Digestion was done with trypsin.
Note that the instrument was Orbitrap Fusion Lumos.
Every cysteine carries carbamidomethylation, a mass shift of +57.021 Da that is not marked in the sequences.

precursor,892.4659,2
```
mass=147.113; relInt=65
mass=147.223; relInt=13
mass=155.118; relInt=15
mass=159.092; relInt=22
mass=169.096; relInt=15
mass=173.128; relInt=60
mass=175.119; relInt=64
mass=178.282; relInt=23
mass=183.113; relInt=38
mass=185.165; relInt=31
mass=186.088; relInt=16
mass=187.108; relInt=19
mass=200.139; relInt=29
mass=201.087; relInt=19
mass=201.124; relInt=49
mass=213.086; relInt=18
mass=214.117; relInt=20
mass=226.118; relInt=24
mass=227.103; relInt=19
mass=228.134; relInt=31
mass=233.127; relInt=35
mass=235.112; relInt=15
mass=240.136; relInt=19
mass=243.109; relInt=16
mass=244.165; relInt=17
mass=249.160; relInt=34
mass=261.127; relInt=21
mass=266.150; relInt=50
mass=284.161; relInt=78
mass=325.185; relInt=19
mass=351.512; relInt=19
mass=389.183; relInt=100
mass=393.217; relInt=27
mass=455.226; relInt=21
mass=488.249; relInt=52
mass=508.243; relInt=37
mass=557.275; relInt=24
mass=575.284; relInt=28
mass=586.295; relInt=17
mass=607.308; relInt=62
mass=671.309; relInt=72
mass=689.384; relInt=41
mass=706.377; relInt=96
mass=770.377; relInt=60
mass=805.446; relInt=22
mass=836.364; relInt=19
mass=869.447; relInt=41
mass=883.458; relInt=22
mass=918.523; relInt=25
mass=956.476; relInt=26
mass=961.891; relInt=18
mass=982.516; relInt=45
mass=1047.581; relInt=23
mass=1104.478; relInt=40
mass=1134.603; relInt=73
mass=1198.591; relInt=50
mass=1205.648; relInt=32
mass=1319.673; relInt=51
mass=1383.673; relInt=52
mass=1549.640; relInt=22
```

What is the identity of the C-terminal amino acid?
It is lysine (K).

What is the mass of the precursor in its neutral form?
1782.917 Da, from (m/z − 1.00728) × 2.

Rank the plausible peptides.
* LSTVNASELVVYDM(ox)VK (high, 99%)

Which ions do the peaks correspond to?
147.113: y_1
393.217: y_3
508.243: y_4
671.309: y_5
770.377: y_6
869.447: y_7
982.516: y_8
1198.591: y_10
1383.673: y_12
201.124: b_2
607.308: y_5-CH4SO
706.377: y_6-CH4SO
805.446: y_7-CH4SO
918.523: y_8-CH4SO
1134.603: y_10-CH4SO
1205.648: y_11-CH4SO
183.113: b_2-H2O
284.161: b_3-H2O
173.128: a_2
883.458: prec-H2O^2

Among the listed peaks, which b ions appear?
b2.

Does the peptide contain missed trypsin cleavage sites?
It has none.